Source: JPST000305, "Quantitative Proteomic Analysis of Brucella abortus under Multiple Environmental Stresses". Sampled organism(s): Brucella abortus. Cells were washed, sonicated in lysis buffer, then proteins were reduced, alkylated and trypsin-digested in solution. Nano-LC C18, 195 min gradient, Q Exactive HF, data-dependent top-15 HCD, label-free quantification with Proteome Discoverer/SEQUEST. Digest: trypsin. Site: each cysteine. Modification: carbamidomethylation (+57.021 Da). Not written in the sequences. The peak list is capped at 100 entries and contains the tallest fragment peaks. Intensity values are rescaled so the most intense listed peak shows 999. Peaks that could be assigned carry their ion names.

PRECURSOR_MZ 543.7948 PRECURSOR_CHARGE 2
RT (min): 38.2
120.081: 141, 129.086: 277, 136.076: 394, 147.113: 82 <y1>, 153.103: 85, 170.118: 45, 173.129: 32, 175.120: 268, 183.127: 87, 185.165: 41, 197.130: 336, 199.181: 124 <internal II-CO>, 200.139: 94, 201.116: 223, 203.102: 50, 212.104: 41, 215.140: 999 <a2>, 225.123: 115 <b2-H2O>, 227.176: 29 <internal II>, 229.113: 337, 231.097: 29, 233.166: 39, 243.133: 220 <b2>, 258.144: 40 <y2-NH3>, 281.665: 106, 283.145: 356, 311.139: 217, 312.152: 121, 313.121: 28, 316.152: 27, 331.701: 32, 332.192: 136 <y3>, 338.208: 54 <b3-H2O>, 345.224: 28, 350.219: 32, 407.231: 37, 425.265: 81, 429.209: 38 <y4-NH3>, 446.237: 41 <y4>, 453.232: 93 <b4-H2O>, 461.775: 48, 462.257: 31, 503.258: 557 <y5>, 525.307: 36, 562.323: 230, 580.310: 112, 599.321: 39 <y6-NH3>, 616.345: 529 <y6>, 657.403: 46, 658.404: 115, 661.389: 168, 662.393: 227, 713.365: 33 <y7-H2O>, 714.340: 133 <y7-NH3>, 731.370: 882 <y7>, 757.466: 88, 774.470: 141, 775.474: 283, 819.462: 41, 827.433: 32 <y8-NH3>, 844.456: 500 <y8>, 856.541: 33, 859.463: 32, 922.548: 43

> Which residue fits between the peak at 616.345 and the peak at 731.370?
Observed difference: 115.025. Matching residue: aspartate (D). Residue mass: 115.027.

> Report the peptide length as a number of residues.
Its length is 10 residues.

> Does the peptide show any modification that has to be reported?
No, none.

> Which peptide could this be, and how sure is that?
1) EIIDLGNGQK	99%